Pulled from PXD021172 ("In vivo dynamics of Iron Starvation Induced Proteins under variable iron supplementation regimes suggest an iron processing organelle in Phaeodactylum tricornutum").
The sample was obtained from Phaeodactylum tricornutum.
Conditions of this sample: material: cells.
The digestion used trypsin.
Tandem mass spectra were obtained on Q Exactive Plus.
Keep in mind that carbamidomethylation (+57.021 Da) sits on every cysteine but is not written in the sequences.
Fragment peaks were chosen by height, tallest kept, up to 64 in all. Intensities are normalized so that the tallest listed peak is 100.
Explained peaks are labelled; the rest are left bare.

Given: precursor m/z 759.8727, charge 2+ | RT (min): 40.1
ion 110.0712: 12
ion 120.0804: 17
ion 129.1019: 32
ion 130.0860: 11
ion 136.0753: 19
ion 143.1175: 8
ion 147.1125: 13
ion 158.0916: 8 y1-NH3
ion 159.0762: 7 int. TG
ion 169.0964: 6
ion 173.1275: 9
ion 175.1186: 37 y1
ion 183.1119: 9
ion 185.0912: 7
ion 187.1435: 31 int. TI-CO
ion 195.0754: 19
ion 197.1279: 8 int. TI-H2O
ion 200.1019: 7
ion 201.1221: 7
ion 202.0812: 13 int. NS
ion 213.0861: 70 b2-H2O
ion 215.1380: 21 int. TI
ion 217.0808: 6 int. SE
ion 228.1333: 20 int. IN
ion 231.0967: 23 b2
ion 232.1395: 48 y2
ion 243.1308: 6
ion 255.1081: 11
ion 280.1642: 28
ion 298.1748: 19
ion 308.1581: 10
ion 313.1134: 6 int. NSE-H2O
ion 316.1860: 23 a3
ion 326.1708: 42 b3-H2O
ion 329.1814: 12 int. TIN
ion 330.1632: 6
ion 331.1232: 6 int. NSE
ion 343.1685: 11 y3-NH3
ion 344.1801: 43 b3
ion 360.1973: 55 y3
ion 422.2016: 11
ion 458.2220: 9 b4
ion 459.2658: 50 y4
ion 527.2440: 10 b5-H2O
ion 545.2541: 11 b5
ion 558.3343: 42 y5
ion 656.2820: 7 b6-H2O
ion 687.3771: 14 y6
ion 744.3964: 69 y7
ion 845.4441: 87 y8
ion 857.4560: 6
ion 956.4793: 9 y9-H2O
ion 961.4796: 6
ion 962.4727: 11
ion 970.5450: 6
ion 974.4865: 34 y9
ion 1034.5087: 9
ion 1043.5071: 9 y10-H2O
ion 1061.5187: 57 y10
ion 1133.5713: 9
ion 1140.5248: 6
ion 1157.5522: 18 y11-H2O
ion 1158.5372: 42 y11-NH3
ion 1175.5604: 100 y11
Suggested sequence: (ac)-STINSETGEVVQGR (prob. 0.99)
Modified residues: acetylation on the N-terminus
Molecular formula: C61H103N19O26
Monoisotopic mass: 1517.7322 Da
Matched intensity: 77%
Backbone bonds with an ion: 12 of 13
Protein: Uncharacterized protein (PTTT1_LOCUS4901, A0A8J9SNK5)
Taxon: Phaeodactylum tricornutum
Stretches of unproven order: S1-T2